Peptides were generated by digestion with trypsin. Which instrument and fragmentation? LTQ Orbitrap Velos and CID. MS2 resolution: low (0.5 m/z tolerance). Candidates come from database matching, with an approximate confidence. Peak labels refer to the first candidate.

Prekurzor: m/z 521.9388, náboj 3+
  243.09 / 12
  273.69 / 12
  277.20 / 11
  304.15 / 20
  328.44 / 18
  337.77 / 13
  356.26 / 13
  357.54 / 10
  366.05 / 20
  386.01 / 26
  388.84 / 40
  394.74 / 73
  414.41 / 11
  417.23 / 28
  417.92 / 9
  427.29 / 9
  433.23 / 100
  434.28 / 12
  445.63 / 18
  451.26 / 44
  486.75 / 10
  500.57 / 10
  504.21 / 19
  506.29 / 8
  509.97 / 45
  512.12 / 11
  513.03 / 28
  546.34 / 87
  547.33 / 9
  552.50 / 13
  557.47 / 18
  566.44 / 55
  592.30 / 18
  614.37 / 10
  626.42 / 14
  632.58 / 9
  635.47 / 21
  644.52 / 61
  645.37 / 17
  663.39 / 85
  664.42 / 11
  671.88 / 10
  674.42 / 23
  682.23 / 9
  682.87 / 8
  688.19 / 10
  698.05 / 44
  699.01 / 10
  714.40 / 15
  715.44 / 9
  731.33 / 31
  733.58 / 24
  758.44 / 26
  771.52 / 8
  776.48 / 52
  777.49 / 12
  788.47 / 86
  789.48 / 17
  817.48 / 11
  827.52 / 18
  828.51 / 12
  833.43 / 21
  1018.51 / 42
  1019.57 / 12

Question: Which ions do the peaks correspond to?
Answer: 273.69: y4 2+ | 277.20: b2 | 304.15: y2 | 337.77: y5 2+ | 388.84: b7 2+ | 394.74: y7 2+ | 417.23: b8 2+ | 433.23: y3 | 434.28: y3 13C | 451.26: y8 2+ | 486.75: y9 2+ | 509.97: b10 2+ | 546.34: y4 | 547.33: y4 13C | 557.47: b11-H2O 2+ | 566.44: b11 2+ | 592.30: b5 | 644.52: y12 2+ | 663.39: b6 | 664.42: b6 13C | 674.42: y5 | 714.40: y6-NH3 | 715.44: y6-NH3 13C | 731.33: y6 | 758.44: b7-H2O | 776.48: b7 | 777.49: b7 13C | 788.47: y7 | 789.48: y7 13C | 833.43: b8 | 1018.51: b10 | 1019.57: b10 13C

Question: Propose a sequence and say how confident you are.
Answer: IYSLDALGGQIEER, probability 99%

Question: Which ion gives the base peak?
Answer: mz=433.23; ion=y3; description=the last 3 residues (EER), charge 1+

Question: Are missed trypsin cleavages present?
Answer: None were missed.